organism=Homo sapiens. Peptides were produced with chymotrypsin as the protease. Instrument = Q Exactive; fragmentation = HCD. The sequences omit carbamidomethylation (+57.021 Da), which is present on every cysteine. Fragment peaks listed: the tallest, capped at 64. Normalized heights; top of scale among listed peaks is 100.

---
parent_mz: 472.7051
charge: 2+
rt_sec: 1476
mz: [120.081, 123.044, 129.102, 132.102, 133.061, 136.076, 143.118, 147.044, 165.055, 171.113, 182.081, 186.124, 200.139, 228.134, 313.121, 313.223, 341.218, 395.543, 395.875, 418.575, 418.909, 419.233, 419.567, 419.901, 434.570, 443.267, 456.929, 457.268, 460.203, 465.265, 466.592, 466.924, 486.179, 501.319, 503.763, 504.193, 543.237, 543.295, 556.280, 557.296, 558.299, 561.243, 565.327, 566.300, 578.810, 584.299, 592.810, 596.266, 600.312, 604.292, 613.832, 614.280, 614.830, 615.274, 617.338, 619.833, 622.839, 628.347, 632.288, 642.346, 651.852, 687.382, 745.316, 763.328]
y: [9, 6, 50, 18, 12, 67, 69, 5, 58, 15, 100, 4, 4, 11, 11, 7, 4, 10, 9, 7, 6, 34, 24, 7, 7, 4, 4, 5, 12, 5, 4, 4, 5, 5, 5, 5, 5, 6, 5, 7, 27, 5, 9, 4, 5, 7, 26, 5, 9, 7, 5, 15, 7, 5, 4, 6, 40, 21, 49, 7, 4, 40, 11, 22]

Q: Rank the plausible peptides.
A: KSEDTAMY
Confidence: confident, 99%

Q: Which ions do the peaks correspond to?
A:
* 136.076 = Y immonium
* 182.081 = y1
* 313.121 = y2
* 460.203 = b4
* 543.237 = b5-H2O
* 604.292 = a6
* 614.280 = b6-H2O
* 632.288 = b6
* 745.316 = b7-H2O
* 763.328 = b7

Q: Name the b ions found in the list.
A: b4, b6 and b7.

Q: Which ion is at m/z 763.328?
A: For m/z 763.328, the assignment is b7: the first 7 residues (KSEDTAM), charge 1+.

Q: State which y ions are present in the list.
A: y1 and y2.

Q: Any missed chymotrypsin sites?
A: None.